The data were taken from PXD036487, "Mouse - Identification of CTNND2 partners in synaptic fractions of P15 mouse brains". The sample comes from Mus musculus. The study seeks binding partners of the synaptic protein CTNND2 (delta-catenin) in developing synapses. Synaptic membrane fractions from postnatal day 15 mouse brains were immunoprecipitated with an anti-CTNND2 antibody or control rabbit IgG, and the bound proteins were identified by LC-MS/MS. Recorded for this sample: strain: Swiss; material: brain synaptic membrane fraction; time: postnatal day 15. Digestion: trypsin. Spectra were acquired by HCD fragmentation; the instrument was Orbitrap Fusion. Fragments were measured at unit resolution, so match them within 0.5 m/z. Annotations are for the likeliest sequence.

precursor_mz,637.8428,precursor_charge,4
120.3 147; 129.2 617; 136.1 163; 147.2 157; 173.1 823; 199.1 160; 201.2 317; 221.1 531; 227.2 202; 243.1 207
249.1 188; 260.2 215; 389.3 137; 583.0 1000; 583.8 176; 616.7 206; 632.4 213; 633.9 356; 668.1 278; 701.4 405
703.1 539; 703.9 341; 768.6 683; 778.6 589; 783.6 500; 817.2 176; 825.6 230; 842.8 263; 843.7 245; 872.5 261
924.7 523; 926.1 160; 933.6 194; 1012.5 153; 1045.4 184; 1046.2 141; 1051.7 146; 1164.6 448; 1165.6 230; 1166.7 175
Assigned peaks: {"147.2": "y1 +K", "1164.6": "y9", "583.0": "y9++", "632.4": "y10++ +V", "668.1": "y11++ +A", "768.6": "y13++ +MA", "924.7": "y16++ +PTL", "616.7": "y16+++", "1045.4": "y18++ +LK", "173.1": "b2 +GD", "701.4": "b7", "1012.5": "b10 +PTL", "129.2": "y1-H2O", "825.6": "y6 or y14++", "136.1": "imm. Y", "1165.6": "y9 isotope"}
Peptide: GDTSVLKPTLMAAVPEIMDRIYK, 90%
Formula: C113H190N28O34S2 | Explained intensity: 50% | Bonds covered: 8 of 22 | Protein: Fatty acid CoA ligase Acsl3 (Acsl3, Q9CZW4) | Organism: Mus musculus | Precursor neutral mass: 2547.342 Da